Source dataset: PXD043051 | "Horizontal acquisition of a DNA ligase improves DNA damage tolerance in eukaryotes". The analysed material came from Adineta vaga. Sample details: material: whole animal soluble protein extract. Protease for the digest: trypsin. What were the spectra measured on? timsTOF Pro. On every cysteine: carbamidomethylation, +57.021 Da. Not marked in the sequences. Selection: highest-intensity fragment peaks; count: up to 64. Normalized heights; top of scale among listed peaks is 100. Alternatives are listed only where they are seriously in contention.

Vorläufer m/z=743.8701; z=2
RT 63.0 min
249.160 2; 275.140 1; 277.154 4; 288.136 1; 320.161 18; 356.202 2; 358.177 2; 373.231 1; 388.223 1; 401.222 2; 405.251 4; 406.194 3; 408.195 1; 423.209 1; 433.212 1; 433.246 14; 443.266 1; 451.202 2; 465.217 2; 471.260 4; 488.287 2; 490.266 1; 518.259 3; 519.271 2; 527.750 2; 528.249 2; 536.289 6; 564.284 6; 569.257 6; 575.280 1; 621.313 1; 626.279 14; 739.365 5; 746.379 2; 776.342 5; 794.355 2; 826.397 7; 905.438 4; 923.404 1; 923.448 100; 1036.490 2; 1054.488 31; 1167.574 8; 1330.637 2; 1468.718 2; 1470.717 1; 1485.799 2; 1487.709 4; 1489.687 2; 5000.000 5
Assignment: GVYLMPSIGYGSDK
Estimated confidence: 80%
Other candidates: GVYIMPSIGYGSDK (prob. 20%)
Matched peaks under the best match: y9 = 923.448, y10 = 1054.488, b3 = 320.161, y6 = 626.279, b4 = 433.246, y11 = 1167.574, y8 = 826.397, b5 = 564.284, a5 = 536.289, y5 = 569.257, y7 = 739.365, int YL = 277.154, a4 = 405.251, y9-H2O = 905.438, y4 = 406.194, int PSIGY = 518.259, int YL-CO = 249.160, y10++ M+1 = 528.249, y12 = 1330.637, y10++ = 527.750, y11-H2O++ = 575.280, int YLM = 408.195